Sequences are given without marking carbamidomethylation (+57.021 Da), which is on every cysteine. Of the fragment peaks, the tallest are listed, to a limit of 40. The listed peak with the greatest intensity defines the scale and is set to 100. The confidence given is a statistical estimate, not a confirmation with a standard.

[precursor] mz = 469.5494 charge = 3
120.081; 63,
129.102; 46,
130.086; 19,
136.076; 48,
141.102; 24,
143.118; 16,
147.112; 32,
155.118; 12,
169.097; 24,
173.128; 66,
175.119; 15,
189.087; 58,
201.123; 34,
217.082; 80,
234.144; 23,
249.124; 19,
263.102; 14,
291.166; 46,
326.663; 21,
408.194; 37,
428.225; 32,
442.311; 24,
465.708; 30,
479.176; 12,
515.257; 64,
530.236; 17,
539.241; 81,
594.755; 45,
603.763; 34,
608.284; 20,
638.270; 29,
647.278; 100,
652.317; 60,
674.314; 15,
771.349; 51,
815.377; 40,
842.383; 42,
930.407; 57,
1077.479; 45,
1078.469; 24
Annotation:
147.11  y1 +K
234.14  y2 +S
291.17  y3 +G
428.23  y4 +H
515.26  y5 +S
652.32  y6 +H
326.66  y6²⁺
815.38  y7 +Y
408.19  y7²⁺
930.41  y8 +D
465.71  y8²⁺
1077.48  y9 +F
539.24  y9²⁺
603.76  y10²⁺ +E
647.28  y11²⁺ +S
201.12  b2 +LS
129.10  y1-H2O
130.09  y1-NH3
249.12  y5-H2O²⁺
530.24  y9-H2O²⁺
594.76  y10-H2O²⁺
638.27  y11-H2O²⁺
173.13  a2
189.09  internal SE-CO
217.08  internal SE
263.10  internal FD
479.18  internal SEFD
120.08  immonium F
136.08  immonium Y
Assignment: LSEFDYHSHGSK
Confidence: very strong
Chemical formula: C62H87N17O21; Monoisotopic mass: 1405.6262 Da; Explained intensity: 82%; Cleavages seen: 11 of 11; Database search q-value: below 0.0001; Protein: C3/C5 convertase (si:ch1073-280e3.1, A0A8C4IF69); Residues: 385-396; Taxon: Dicentrarchus labrax; Observed mass: 1405.626 Da; Order taken from the database: none

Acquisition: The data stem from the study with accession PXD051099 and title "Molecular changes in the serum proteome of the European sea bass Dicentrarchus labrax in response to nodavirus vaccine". Species: Dicentrarchus labrax. Sample details: material: blood serum. The digestion used trypsin. Spectra were acquired on Orbitrap Exploris 480.